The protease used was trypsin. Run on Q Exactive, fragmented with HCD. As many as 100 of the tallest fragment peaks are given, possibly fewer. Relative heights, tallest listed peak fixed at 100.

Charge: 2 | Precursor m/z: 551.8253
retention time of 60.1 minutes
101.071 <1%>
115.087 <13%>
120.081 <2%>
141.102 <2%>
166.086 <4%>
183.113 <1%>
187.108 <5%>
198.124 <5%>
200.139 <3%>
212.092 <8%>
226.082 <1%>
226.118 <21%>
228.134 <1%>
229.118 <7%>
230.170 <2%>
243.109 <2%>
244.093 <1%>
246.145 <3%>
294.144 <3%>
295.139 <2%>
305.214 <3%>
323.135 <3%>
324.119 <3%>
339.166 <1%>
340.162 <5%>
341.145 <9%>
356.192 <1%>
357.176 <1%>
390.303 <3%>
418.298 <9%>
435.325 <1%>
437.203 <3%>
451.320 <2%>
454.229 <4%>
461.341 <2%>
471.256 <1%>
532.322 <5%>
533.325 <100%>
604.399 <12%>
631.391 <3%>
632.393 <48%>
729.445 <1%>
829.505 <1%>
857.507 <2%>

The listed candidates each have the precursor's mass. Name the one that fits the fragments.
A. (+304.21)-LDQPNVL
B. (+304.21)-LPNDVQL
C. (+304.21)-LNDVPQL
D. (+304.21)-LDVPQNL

Choose D, (+304.21)-LDVPQNL.

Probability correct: 95%
Explained peaks:
533.325	b2
632.393	b3
226.118	internal PQ
604.399	a3
418.298	b1
229.118	y2-NH3
198.124	internal PQ-CO
340.162	internal PQN
454.229	y4-NH3
305.214	cleaved tag
390.303	a1
246.145	y2
857.507	b5
243.109	internal QN
471.256	y4
101.071	imm. Q
356.192	y3-H2O
228.134	y2-H2O
357.176	y3-NH3
829.505	a5
729.445	b4